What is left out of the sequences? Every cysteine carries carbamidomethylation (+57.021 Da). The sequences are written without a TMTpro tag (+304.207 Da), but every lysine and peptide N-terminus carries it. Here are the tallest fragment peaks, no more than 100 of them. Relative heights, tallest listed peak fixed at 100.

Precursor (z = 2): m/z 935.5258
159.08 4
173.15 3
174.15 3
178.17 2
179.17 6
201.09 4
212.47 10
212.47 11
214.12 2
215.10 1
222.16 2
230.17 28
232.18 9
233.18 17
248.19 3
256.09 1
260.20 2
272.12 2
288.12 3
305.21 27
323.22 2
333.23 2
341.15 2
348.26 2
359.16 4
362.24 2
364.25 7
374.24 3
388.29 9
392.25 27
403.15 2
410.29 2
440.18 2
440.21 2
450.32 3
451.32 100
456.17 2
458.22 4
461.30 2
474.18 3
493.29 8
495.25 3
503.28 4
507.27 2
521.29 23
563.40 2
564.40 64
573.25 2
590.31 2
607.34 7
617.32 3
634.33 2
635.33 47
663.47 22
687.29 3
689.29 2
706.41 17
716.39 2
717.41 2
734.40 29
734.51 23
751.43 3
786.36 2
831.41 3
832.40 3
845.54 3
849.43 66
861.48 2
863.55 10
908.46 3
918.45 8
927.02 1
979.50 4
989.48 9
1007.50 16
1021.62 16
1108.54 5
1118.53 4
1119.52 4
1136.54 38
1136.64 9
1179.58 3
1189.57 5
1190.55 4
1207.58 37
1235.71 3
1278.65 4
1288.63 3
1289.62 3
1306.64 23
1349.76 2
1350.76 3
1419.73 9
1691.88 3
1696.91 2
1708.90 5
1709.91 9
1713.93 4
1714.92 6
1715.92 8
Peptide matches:
#1 SENVDSAEAVLK: very strong
Modified residues: only the fixed ones
Chemical formula: C68[13C]14H138N16[15N]4O28
Monoisotopic mass: 1869.0341 Da
Source protein: Contactin associated protein family member 4 (Cntnap4, A0ABK0L7V6)
Protein's organism: Rattus norvegicus
Order not shown by the fragments: S6-A7
Annotation:
int(SA) 159.08
int(AE) 201.09
int(NV) 214.12
int(VD) 215.10
int(AEA) 272.12
int(SAE) 288.12
tag ion 305.21
int(SAEA) 359.16
a1 364.25
b1 392.25
int(DSAE) 403.15
y1 451.32
a2 493.29
b2-H2O 503.28
b2 521.29
y2 564.40
a3 607.34
b3-H2O 617.32
b3 635.33
y3 663.47
a4 706.41
b4-H2O 716.39
b4 734.40
y4 734.51
b5-H2O 831.41
b5-NH3 832.40
y5-H2O 845.54
b5 849.43
y5 863.55
b6-H2O 918.45
precursor-NH3^2 927.02
a7 979.50
b7-H2O 989.48
b7 1007.50
y7 1021.62
a8 1108.54
b8-H2O 1118.53
b8-NH3 1119.52
b8 1136.54
y8 1136.64
a9 1179.58
b9-H2O 1189.57
b9-NH3 1190.55
b9 1207.58
y9 1235.71
a10 1278.65
b10-H2O 1288.63
b10-NH3 1289.62
b10 1306.64
y10 1349.76
y10 M+1 1350.76
b11 1419.73

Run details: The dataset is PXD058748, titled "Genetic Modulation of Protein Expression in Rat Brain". organism=Rattus norvegicus. Experimental condition: material: whole brain. Enzyme used for proteolysis: trypsin. The mass spectrometer used was Orbitrap Fusion, with HCD as the fragmentation method.